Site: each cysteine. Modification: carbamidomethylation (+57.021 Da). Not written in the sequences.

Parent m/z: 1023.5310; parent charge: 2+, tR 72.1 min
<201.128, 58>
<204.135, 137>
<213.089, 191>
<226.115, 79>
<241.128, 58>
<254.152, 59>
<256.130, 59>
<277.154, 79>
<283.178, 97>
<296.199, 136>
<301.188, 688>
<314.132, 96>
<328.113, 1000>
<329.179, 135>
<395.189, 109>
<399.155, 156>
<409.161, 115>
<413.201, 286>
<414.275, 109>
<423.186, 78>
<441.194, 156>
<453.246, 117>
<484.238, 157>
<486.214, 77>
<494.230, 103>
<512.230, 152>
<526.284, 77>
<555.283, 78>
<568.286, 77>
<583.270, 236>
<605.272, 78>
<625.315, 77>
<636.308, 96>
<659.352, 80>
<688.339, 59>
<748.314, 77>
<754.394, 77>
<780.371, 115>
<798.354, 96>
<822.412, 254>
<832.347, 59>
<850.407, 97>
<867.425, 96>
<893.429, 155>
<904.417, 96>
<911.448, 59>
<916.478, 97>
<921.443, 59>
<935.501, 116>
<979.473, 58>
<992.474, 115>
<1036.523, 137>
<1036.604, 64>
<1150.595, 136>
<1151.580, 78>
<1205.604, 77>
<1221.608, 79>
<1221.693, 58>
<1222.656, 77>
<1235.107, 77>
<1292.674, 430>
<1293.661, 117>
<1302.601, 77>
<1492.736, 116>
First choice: LTVPDDIAANTIYMNLPGK
How sure: 99%
PTMs: none
Calculated mass: 2045.0503 Da
Explained intensity: 48%
Backbone bonds with an ion: 11 of 18
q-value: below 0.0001
Source protein: Dimethylarginine dimethylaminohydrolase 1 (ddah1, A0A8C7LYV2)
Fragment annotation:
<201.128, 58> (?)
<204.135, 137> (y2)
<213.089, 191> (?)
<226.115, 79> (?)
<241.128, 58> (?)
<254.152, 59> (?)
<256.130, 59> (?)
<277.154, 79> (?)
<283.178, 97> (y3-H2O)
<296.199, 136> (b3-H2O)
<301.188, 688> (y3)
<314.132, 96> (?)
<328.113, 1000> (int. PDD)
<329.179, 135> (?)
<395.189, 109> (?)
<399.155, 156> (?)
<409.161, 115> (?)
<413.201, 286> (int. TVPD)
<414.275, 109> (y4)
<423.186, 78> (?)
<441.194, 156> (?)
<453.246, 117> (?)
<484.238, 157> (?)
<486.214, 77> (?)
<494.230, 103> (?)
<512.230, 152> (?)
<526.284, 77> (b5)
<555.283, 78> (?)
<568.286, 77> (?)
<583.270, 236> (int. PDDIAA)
<605.272, 78> (?)
<625.315, 77> (?)
<636.308, 96> (?)
<659.352, 80> (y6)
<688.339, 59> (?)
<748.314, 77> (?)
<754.394, 77> (b7)
<780.371, 115> (?)
<798.354, 96> (?)
<822.412, 254> (y7)
<832.347, 59> (?)
<850.407, 97> (?)
<867.425, 96> (?)
<893.429, 155> (?)
<904.417, 96> (?)
<911.448, 59> (?)
<916.478, 97> (y17++)
<921.443, 59> (?)
<935.501, 116> (y8)
<979.473, 58> (?)
<992.474, 115> (?)
<1036.523, 137> (?)
<1036.604, 64> (?)
<1150.595, 136> (y10)
<1151.580, 78> (?)
<1205.604, 77> (?)
<1221.608, 79> (y11)
<1221.693, 58> (?)
<1222.656, 77> (?)
<1235.107, 77> (?)
<1292.674, 430> (y12)
<1293.661, 117> (?)
<1302.601, 77> (?)
<1492.736, 116> (?)

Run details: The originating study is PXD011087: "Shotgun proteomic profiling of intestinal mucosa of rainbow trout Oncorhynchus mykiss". Material from Oncorhynchus mykiss was analysed. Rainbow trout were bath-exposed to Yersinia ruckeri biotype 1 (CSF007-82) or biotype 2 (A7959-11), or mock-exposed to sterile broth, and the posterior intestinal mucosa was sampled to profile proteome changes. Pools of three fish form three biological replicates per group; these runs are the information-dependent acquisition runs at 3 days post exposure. The sample: material: posterior intestinal mucosa; treatment: Yersinia ruckeri biotype 1 (CSF007-82) bath exposure; time: 3 days post exposure; extract: FASP tryptic digest. Digestion: trypsin. Acquired on TripleTOF 5600.